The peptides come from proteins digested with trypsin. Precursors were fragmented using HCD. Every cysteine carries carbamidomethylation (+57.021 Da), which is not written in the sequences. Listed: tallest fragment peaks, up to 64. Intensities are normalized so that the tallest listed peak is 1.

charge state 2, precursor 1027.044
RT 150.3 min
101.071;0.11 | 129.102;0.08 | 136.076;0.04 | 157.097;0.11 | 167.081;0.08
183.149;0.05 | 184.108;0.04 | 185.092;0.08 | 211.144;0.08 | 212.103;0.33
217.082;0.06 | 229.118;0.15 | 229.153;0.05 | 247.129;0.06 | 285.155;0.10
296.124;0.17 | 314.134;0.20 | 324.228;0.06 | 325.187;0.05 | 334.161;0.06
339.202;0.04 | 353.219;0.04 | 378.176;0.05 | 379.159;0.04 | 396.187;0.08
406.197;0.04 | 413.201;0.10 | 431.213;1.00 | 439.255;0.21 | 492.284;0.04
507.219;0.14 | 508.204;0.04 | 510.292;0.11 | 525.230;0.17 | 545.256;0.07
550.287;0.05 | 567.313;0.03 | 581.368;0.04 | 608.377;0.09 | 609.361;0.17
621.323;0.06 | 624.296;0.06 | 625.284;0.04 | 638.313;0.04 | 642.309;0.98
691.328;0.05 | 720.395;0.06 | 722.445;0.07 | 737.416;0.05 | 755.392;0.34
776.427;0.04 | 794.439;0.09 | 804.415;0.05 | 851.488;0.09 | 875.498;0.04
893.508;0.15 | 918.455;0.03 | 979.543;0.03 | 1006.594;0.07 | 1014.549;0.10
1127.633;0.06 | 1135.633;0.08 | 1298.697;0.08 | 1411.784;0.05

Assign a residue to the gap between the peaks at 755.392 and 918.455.
Peak-to-peak difference 163.063; matches tyrosine (Y), residue mass 163.063.

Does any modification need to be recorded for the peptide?
No modifications to list.

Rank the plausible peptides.
GVQPLLDAVLEYLPNPSEV
Confidence: 0.99
Next best: none

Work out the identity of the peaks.
immonium Q	101.07
a2	129.10
immonium Y	136.08
b2	157.10
int. PS-H2O	167.08
int. PL-CO	183.15
int. PN-CO	184.11
int. PS	185.09
int. PL	211.14
int. PN	212.10
int. SE	217.08
y2-H2O	229.12
y2	247.13
b3	285.16
int. PSE-H2O	296.12
int. PSE	314.13
int. PLL	324.23
int. VQP	325.19
y3	334.16
int. QPL	339.20
int. PNPS	396.19
int. LEY	406.20
y4-H2O	413.20
y4	431.21
int. PLLD	439.26
int. PLLDA	510.29
int. PNPSE	525.23
y5	545.26
b6	608.38
int. PLLDAV	609.36
y6-H2O	624.30
y6-NH3	625.28
y6	642.31
y7	755.39
b8-H2O	776.43
b8	794.44
b9-H2O	875.50
b9	893.51
y8	918.46
b10	1006.59
b11	1135.63
b12	1298.70
b13	1411.78